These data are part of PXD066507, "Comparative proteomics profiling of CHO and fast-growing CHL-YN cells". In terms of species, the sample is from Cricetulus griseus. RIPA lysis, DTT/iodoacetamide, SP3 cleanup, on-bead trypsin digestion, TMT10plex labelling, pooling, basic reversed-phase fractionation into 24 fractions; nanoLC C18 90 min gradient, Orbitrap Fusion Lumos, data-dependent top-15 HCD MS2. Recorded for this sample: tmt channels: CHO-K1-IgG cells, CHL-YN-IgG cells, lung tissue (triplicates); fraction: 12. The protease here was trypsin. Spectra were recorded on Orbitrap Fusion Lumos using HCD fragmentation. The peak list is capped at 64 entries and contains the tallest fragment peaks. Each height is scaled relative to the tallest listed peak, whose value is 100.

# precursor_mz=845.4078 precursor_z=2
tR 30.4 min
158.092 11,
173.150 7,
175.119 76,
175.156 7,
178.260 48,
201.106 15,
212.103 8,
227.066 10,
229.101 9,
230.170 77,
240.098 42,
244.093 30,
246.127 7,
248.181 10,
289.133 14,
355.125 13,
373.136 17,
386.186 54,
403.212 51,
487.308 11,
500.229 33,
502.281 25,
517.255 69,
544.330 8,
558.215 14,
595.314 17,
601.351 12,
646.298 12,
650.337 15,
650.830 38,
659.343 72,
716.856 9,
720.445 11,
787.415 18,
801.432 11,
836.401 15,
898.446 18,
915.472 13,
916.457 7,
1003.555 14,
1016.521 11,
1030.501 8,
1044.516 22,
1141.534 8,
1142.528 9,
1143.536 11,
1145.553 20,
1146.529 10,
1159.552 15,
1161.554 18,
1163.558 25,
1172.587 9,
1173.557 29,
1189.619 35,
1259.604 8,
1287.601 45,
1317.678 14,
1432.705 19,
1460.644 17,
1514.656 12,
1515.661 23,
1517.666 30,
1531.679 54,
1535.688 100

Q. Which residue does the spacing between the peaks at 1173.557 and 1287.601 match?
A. The gap equals 114.044 and corresponds to asparagine (N), which has a residue mass of 114.043.

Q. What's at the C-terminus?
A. Arginine (R)

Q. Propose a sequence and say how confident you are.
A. (ac)-SQDQGEK(tmt)ENPMR
P(correct): 0.99

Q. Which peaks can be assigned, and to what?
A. y1-NH3 at 158.092, y1 at 175.119, internal-PM-CO at 201.106, internal-NP at 212.103, internal-PM at 229.101, tag ion at 230.170, b2-H2O at 240.098, internal-QD at 244.093, y2-NH3 at 289.133, b3-H2O at 355.125, b3 at 373.136, y3-NH3 at 386.186, y3 at 403.212, internal-EK(tmt) at 487.308, y4-NH3 at 500.229, y6++ at 502.281, y4 at 517.255, internal-GEK(tmt) at 544.330, b5 at 558.215, y8++ at 595.314, internal-K(tmt)EN at 601.351, y5 at 646.298, y9-H2O++ at 650.337, y9-NH3++ at 650.830, y9++ at 659.343, y10++ at 716.856, parent-H2O++ at 836.401, y6 at 1003.555, a7 at 1016.521, b7 at 1044.516, y8-NH3 at 1172.587, b8 at 1173.557, y8 at 1189.619, a9 at 1259.604, b9 at 1287.601, y9 at 1317.678, y10 at 1432.705

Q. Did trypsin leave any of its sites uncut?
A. Uncut after K7; total 1.

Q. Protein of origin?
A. Elongin-A (Rpl11, A0A8C2MP66), residues 2 to 13; number of other genes with the same peptide: 2.

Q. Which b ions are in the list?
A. b3, b5, b7, b8 and b9.